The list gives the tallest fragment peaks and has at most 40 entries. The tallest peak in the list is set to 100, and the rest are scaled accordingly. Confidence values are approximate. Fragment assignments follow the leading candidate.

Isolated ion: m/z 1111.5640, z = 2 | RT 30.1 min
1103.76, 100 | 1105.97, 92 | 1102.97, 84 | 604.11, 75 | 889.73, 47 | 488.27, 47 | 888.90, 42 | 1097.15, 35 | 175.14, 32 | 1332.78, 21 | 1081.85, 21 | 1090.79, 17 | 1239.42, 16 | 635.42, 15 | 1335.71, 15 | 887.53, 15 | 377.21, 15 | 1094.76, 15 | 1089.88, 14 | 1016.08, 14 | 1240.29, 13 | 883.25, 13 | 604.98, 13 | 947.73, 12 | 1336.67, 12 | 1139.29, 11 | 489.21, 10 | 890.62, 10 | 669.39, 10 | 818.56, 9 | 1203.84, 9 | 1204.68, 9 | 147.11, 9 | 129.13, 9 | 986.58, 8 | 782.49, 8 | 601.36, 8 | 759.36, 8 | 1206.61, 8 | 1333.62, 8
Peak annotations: y1 +R (175.14); y5 (635.42); y6 +F (782.49); y11 (1335.71); b4 (488.27); b5 +L (601.36); b7 +SA (759.36); b8 +Q (887.53); precursor-H2O^2 (1102.97); b4+i (489.21); y11+i (1336.67)
Best candidate: SREDLSAQPVQTKFPAYER
Conf.: 90%
Competing matches: nothing close
Modified residues: none
Source protein: Tight junction protein 1 (Tjp1, P39447)
Position in protein: 617-635
Organism: Mus musculus
Residues whose order the peaks leave open: S1-D4, S6-A7, P9-K13, P15-E18

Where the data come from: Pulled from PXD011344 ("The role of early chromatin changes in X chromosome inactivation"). Sample organism: Mus musculus. Conditions of this sample: strain: TX1072 female embryonic stem cell line or derived clone; material: embryonic stem cell nuclear extract; extract: anti-FLAG immunoprecipitation, on-bead digest. Protein cleavage by trypsin. For these measurements the instrument was Orbitrap Fusion and fragmentation was done by HCD. Fragment tolerance: 0.5 m/z.